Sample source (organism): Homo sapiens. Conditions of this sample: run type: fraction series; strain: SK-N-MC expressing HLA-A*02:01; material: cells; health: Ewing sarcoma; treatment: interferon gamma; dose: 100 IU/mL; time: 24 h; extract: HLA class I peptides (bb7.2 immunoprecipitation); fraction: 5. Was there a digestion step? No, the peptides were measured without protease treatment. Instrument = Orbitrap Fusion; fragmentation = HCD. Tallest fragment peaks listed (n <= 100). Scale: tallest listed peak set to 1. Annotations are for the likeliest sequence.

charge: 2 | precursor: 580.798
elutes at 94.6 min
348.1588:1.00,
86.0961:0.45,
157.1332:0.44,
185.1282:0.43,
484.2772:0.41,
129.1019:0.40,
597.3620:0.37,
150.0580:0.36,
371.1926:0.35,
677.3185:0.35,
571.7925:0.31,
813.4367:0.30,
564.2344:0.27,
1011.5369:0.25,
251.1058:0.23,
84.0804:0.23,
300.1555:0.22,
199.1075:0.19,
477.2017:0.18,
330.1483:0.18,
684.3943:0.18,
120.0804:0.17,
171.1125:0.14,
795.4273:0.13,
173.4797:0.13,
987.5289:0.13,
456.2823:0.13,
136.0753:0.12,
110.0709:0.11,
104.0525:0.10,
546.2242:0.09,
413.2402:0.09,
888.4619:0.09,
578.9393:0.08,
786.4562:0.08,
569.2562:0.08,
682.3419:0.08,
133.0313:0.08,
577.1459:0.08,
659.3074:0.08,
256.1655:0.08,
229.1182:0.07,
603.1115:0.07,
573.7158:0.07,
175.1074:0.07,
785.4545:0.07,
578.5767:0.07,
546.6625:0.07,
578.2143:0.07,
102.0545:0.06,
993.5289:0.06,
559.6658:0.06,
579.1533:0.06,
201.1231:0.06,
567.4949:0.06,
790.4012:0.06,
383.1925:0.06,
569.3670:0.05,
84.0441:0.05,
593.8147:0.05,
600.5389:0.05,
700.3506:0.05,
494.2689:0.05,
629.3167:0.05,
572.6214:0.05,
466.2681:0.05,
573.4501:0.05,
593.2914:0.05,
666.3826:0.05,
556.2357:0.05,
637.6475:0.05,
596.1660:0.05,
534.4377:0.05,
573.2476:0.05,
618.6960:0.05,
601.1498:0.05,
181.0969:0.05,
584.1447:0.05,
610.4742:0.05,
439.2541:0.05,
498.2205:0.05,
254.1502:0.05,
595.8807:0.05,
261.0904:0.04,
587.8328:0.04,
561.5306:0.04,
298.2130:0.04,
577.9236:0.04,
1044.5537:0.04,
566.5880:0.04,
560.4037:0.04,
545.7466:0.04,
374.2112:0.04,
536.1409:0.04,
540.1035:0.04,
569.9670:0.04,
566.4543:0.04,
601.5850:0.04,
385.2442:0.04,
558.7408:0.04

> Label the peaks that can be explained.
* 150.0580 = y(1)+ +M
* 251.1058 = y(2)+ +T
* 348.1588 = y(3)+ +P
* 477.2017 = y(4)+ +E
* 564.2344 = y(5)+ +S
* 677.3185 = y(6)+ +L
* 790.4012 = y(7)+ +I
* 185.1282 = b(2)+ +AL
* 256.1655 = b(3)+ +A
* 371.1926 = b(4)+ +D
* 484.2772 = b(5)+ +I
* 597.3620 = b(6)+ +L
* 684.3943 = b(7)+ +S
* 813.4367 = b(8)+ +E
* 1011.5369 = b(10)+ +PT
* 330.1483 = y(3)-H2O+
* 546.2242 = y(5)-H2O+
* 659.3074 = y(6)-H2O+
* 466.2681 = b(5)-H2O+
* 666.3826 = b(7)-H2O+
* 795.4273 = b(8)-H2O+
* 993.5289 = b(10)-H2O+
* 157.1332 = a(2)+
* 456.2823 = a(5)+
* 569.3670 = a(6)+
* 571.7925 = precursor-H2O++
* 171.1125 = internal PT-CO
* 181.0969 = internal PT-H2O
* 199.1075 = internal PT
* 201.1231 = internal LS
* 229.1182 = internal DI
* 300.1555 = internal LAD
* 413.2402 = internal LADI
* 84.0441 = imm E-H2O
* 86.0961 = imm L/I
* 102.0545 = imm E
* 104.0525 = imm M

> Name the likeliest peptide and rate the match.
1) ALADILSEPTM	confident, 99%

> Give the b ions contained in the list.
b2, b3, b4, b5, b6, b7, b8 and b10.